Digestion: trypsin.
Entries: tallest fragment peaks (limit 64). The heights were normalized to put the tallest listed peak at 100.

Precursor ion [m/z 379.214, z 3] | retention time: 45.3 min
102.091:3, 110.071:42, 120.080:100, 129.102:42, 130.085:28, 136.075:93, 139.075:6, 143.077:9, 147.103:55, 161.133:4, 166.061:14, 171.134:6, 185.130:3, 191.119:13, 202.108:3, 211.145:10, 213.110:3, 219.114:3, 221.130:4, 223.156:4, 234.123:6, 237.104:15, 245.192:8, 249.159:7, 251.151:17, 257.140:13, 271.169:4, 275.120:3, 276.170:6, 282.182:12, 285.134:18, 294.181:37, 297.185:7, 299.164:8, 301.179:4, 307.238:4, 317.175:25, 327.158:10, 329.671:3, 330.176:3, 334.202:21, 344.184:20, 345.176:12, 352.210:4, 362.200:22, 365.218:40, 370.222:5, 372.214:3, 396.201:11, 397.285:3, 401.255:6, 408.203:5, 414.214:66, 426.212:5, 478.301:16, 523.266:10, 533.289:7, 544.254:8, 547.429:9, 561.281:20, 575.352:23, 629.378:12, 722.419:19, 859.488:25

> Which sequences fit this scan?
YIHFPLAFK
Confidence: 98%

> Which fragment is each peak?
H immonium at 110.071 | F immonium at 120.080 | y1-H2O+ at 129.102 | y1-NH3+ at 130.085 | Y immonium at 136.075 | LA internal at 185.130 | AF-CO internal at 191.119 | PL internal at 211.145 | AF internal at 219.114 | IH-CO internal at 223.156 | a2+ at 249.159 | IH internal at 251.151 | HF-CO internal at 257.140 | y2-H2O+ at 276.170 | PLA internal at 282.182 | HF internal at 285.134 | y2+ at 294.181 | b5++ at 329.671 | y3+ at 365.218 | b3-H2O+ at 396.201 | b3+ at 414.214 | y4+ at 478.301 | a4+ at 533.289 | b4+ at 561.281 | y5+ at 575.352 | y6+ at 722.419 | y7+ at 859.488

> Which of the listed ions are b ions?
b3, b4 and b5.

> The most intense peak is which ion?
At m/z 120.080: F immonium, corresponding to the immonium ion of phenylalanine.

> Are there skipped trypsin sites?
Count: 0.

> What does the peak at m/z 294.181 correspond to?
The annotation at m/z 294.181 is y2+, which stands for the last 2 residues (FK), charge 1+.